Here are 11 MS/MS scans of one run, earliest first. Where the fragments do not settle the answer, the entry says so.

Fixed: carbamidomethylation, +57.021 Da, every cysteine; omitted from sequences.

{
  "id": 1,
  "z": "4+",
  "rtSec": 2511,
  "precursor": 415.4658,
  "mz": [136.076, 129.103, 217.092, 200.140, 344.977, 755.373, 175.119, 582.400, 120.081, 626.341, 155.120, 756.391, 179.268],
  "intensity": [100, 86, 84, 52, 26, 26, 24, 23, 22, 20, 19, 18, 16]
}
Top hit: MNLAQAFKENHSIR
Match probability: 0.60
Peak identities: 755.373 y6, 175.119 y1, 120.081 immonium F, 626.341 y5

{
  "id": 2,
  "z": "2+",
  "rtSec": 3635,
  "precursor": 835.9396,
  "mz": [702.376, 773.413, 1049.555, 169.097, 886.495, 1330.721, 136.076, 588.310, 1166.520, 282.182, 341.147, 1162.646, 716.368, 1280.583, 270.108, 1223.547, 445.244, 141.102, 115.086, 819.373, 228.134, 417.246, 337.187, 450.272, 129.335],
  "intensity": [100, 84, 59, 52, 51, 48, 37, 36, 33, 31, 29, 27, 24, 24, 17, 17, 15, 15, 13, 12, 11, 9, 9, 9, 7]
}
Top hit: GDPAPALYLAPSQTAAK
Match probability: 0.90
Backbone bonds with an ion: 7 of 16
Protein's organism: Streptococcus mutans
Peak identities: 702.376 y7, 773.413 y8, 1049.555 y10, 169.097 int PA, 886.495 y9, 1330.721 y13, 136.076 immonium Y, 282.182 int PAL, 341.147 b4, 1162.646 y11, 270.108 b3, 445.244 int PALY, 141.102 int PA-CO, 337.187 int PAPA, 450.272 int PAPAL

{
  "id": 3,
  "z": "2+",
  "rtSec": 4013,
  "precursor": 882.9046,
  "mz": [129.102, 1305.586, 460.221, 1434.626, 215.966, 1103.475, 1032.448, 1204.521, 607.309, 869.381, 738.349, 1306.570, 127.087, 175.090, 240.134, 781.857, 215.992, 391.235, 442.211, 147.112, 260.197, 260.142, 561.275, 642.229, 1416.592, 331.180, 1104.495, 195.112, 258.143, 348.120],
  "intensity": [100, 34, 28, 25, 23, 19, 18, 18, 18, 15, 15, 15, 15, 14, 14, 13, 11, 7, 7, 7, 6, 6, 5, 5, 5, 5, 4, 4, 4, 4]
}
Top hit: AMKETTAYMMTDMLK
Match probability: 0.99
Backbone bonds with an ion: 12 of 14
Protein's organism: Streptococcus mutans
Peak identities: 129.102 y1-H2O, 1305.586 y11, 460.221 b4, 1434.626 y12, 1103.475 y9, 1032.448 y8, 1204.521 y10, 607.309 y5, 869.381 y7, 738.349 y6, 175.090 a2, 240.134 int KE-H2O, 781.857 y13^2+, 391.235 y3, 442.211 b4-H2O, 147.112 y1, 260.197 y2, 260.142 int MK, 561.275 b5, 331.180 b3, 258.143 int KE, 348.120 int MTD

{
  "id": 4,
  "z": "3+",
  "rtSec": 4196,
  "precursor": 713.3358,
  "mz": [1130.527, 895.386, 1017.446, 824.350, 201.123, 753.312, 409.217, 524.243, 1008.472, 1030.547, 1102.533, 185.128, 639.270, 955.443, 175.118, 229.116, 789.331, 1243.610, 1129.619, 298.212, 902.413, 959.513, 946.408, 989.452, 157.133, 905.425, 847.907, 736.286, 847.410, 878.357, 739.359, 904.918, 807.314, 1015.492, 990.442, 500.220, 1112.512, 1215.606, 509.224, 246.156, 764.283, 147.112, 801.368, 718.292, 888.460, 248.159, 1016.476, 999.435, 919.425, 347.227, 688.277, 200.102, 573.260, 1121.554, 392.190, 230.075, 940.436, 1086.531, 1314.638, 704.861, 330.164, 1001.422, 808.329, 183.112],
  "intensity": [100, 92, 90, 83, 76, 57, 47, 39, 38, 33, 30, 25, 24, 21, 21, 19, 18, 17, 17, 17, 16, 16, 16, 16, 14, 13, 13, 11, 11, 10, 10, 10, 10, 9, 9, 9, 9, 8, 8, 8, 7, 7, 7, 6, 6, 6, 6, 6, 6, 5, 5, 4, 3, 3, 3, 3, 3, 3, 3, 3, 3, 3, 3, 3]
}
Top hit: DLTDTDREAILAANDDYAR
Match probability: 0.99
Backbone bonds with an ion: 14 of 18
Protein's organism: Streptococcus mutans
Peak identities: 1130.527 b10, 895.386 y8, 1017.446 b9, 824.350 y7, 201.123 a2, 753.312 y6, 409.217 y3, 524.243 y4, 1008.472 y9, 1102.533 a10, 639.270 y5, 955.443 y17^2+, 175.118 y1, 229.116 b2, 1243.610 b11, 946.408 b8, 989.452 a9, 905.425 y16^2+ isotope, 847.907 y15^2+ isotope, 736.286 y6-NH3, 847.410 y15^2+, 878.357 y8-NH3, 904.918 y16^2+, 500.220 b9-H2O^2+, 1112.512 b10-H2O, 509.224 b9^2+, 246.156 y2, 999.435 b9-H2O, 1121.554 y10, 392.190 y3-NH3, 230.075 int ND, 1314.638 b12, 330.164 b3
Probable co-eluting peptide: ALIVAANQDALSLK, 2+, precursor 713.91. Ions: 147.112 y1, 185.128 b2, 298.212 b3, 347.227 y3, 959.513 y9, 1030.547 y10, 1129.619 y11

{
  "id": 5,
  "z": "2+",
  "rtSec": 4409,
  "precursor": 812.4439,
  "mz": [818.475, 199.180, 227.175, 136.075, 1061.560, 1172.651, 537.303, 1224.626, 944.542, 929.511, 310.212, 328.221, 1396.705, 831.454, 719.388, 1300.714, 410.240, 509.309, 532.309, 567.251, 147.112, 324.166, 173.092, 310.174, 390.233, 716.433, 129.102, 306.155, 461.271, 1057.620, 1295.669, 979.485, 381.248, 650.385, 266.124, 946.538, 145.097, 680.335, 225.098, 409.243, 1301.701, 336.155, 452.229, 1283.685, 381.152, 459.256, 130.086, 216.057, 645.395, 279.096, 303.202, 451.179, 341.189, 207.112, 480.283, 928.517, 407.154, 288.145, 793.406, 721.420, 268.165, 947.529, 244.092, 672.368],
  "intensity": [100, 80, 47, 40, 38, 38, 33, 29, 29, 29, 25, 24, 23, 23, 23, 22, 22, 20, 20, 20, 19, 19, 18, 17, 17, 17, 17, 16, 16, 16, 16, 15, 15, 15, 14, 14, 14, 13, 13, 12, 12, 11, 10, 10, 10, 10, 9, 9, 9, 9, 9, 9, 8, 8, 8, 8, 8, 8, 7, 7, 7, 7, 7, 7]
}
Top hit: VSHQDILDAIAASGVK
Match probability: 0.90
Backbone bonds with an ion: 13 of 15
Protein's organism: Streptococcus mutans
Peak identities: 1172.651 y12, 944.542 y10, 831.454 y9, 719.388 y14^2+, 1300.714 y13, 532.309 y6, 567.251 b5, 147.112 y1, 324.166 b3, 390.233 y4, 716.433 y8, 129.102 y1-H2O, 306.155 b3-H2O, 461.271 y5, 1057.620 y11, 979.485 b9, 680.335 b6, 452.229 b4, 1283.685 y13-NH3, 381.152 int HQD, 130.086 y1-NH3, 645.395 y7, 303.202 y3
Probable co-eluting peptide: LITAYDQPALGAVYK, 2+, precursor 811.94. Ions: 227.175 b2, 310.174 y2, 328.221 b3, 409.243 y3, 480.283 y4, 537.303 y5, 650.385 y6, 721.420 y7, 818.475 y8, 946.538 y9, 1061.560 y10, 1224.626 y11, 1295.669 y12, 1396.705 y13

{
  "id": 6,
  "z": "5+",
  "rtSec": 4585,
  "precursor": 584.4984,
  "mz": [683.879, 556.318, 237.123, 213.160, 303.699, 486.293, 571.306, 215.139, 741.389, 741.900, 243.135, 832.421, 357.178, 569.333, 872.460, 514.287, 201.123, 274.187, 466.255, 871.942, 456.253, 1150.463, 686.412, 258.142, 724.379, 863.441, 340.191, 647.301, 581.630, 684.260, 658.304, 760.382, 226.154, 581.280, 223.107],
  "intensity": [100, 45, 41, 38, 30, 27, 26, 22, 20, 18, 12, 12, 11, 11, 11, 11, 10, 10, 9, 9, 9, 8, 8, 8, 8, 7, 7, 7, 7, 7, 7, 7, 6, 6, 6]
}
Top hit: LVIENLEDSYNFDPKNPTLRGEQAR
Match probability: 0.90
Backbone bonds with an ion: 7 of 24
Protein's organism: Streptococcus mutans
Peak identities: 683.879 y12^2+, 213.160 b2, 571.306 y10^2+, 215.139 int TL, 741.389 y13^2+, 243.135 int IE, 357.178 int IEN, 569.333 b5, 514.287 y9^2+, 871.942 y15^2+, 456.253 y12^3+, 863.441 y15-NH3^2+, 581.630 y15^3+, 226.154 int PK

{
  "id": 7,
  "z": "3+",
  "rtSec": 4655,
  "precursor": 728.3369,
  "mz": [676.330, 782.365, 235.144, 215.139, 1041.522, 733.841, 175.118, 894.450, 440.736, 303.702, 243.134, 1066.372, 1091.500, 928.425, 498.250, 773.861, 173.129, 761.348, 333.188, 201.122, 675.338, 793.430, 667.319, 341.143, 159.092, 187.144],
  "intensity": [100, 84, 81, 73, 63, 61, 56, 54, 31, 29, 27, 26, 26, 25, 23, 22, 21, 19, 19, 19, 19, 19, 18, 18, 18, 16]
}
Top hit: LEDDFPDQLDDLESGYRR
Match probability: 0.90
Backbone bonds with an ion: 7 of 17
Protein's organism: Streptococcus mutans
Peak identities: 676.330 y11^2+, 782.365 y13^2+, 215.139 a2, 733.841 y12^2+, 175.118 y1, 440.736 y7^2+, 243.134 b2, 498.250 y8^2+, 773.861 y13-NH3^2+, 667.319 y11-H2O^2+, 341.143 int PDQ

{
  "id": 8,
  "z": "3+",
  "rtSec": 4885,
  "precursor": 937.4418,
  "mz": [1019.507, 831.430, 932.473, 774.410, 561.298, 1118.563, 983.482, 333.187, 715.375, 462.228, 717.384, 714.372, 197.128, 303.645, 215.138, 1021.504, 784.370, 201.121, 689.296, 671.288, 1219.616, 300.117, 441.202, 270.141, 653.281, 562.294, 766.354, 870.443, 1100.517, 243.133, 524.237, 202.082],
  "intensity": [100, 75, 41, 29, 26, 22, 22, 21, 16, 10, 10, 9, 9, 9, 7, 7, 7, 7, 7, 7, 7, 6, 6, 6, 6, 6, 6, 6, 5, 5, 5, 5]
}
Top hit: EIESETLSNLADSDSTVSTGGGVVESAR
Match probability: 0.90
Backbone bonds with an ion: 12 of 27
Protein's organism: Streptococcus mutans
Peak identities: 1019.507 y11, 831.430 y9, 932.473 y10, 774.410 y8, 561.298 y5, 1118.563 y12, 333.187 y3, 462.228 y4, 717.384 y7, 215.138 a2, 784.370 b7-H2O, 201.121 int LS, 689.296 b6, 671.288 b6-H2O, 1219.616 y13, 441.202 b4-H2O, 243.133 b2, 202.082 int SN

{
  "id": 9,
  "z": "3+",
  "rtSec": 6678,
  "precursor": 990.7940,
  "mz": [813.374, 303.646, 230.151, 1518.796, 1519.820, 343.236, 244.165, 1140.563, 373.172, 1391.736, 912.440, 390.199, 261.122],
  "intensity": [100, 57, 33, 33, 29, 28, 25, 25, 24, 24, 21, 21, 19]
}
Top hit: TKLNNYYLEMMEHYLDVPYYNEK
Match probability: 0.90
Backbone bonds with an ion: 6 of 22
Protein's organism: Streptococcus mutans
Peak identities: 813.374 y6, 230.151 b2, 343.236 b3, 1140.563 y9, 373.172 y3-NH3, 912.440 y7, 390.199 y3, 261.122 int PY

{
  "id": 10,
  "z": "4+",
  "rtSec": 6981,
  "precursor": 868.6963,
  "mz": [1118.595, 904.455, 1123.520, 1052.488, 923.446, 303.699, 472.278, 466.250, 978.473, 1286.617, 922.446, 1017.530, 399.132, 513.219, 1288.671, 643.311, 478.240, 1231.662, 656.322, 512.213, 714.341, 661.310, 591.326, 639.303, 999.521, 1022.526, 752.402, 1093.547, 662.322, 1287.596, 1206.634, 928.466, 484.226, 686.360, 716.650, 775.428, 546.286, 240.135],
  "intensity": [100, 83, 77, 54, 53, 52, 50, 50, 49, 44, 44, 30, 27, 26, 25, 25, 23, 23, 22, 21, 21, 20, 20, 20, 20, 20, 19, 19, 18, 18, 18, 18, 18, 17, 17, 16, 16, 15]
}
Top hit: DIPGSHVLIKDNLNPSDEIKTDAAELAAYFSK
Match probability: 0.60
Peak identities: 978.473 y18^2+, 1286.617 y12, 999.521 y9, 1093.547 b20^2+, 928.466 y8, 686.360 y6

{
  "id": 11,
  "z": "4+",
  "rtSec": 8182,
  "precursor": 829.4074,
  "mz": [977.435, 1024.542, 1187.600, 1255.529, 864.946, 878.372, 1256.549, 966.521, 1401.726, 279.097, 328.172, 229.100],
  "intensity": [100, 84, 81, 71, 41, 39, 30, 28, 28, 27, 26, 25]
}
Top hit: IADHDYYVYDFALPMVTLYSLYSGKVDR
Match probability: 0.90
Backbone bonds with an ion: 7 of 27
Protein's organism: Streptococcus mutans
Peak identities: 977.435 b8, 1024.542 y9, 1187.600 y10, 1255.529 b10, 864.946 y15^2+, 878.372 b7, 1401.726 y12, 279.097 int DY, 328.172 int PMV, 229.100 int PM

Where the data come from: Organism of origin: Streptococcus mutans serotype C. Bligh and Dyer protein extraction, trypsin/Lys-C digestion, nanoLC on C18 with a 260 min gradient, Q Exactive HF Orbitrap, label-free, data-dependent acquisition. Sample details: material: cytoplasmic membrane; medium: Terleckyj defined medium; genotype: srtA deletion. Digested with trypsin. The peptides were measured on Q Exactive HF.